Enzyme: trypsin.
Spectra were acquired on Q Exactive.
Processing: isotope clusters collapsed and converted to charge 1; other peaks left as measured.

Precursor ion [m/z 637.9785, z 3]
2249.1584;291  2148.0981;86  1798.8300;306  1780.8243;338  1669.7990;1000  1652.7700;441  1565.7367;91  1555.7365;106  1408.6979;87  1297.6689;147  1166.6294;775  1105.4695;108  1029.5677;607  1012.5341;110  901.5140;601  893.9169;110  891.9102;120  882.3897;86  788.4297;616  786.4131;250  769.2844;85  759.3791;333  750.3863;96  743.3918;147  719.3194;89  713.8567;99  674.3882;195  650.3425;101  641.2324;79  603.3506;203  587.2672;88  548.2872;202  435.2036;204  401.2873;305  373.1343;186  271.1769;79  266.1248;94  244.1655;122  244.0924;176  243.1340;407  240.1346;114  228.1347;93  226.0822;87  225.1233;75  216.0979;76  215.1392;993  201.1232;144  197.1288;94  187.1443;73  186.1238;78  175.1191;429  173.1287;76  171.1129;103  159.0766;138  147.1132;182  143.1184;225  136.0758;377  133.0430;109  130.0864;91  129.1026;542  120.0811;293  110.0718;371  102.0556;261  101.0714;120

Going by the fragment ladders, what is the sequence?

The precursor is at m/z 637.9785, its charge is 3+, and its neutral mass is 1910.914 Da.

The y ions, taken from the C-terminus, build up from water plus a proton (19.018):
y1 175.1191: +156.1013 = R
y3 401.2873: +226.1682 = possibly L/I + L/I
y5 603.3506: +202.0633 = maybe A + M, or D + S; order not shown
y6 674.3882: +71.0376 = A
y7 788.4297: +114.0415 = N
y8 901.5140: +113.0843 = L/I
y9 1029.5677: +128.0537 = Q
y10 1166.6294: +137.0617 = H
y11 1297.6689: +131.0395 = M
y13 1555.7365: +258.0676 = possibly E + E
y14 1669.7990: +114.0625 = N
y15 1798.8300: +129.0310 = E
Remaining mass between the last y ion and MH+: 113.09 = L/I

Sequence with mass gaps: LEN[gap 258.0676]MHQLNA[gap 202.0633][gap 226.1682]R. L = Leu or Ile.

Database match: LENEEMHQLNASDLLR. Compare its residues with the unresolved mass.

The gap of 258.0676 is EE, calculated 258.085.
The gap of 202.0633 is SD, calculated 202.059.
The gap of 226.1682 is LL, calculated 226.168.
Calculated mass 1910.916 Da; observed 1910.914 Da.

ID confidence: very strong, 99%
Peak annotations: 175.1191 = y1+, 401.2873 = y3+, 603.3506 = y5+, 674.3882 = y6+, 788.4297 = y7+, 901.5140 = y8+, 1029.5677 = y9+, 1166.6294 = y10+, 1297.6689 = y11+, 713.8567 = y12++, 1555.7365 = y13+, 1669.7990 = y14+, 1798.8300 = y15+, 243.1340 = b2+, 271.1769 = y2-NH3+, 1012.5341 = y9-NH3+, 1408.6979 = y12-H2O+, 1652.7700 = y14-NH3+, 1780.8243 = y15-H2O+, 225.1233 = b2-H2O+, 215.1392 = a2+, 159.0766 = internal AS, 216.0979 = internal EN-CO, 226.0822 = internal EN-H2O, 228.1347 = internal LN, 244.0924 = internal EN, 266.1248 = internal HQ, 373.1343 = internal ENE, 101.0714 = imm Q, 102.0556 = imm E, 110.0718 = imm H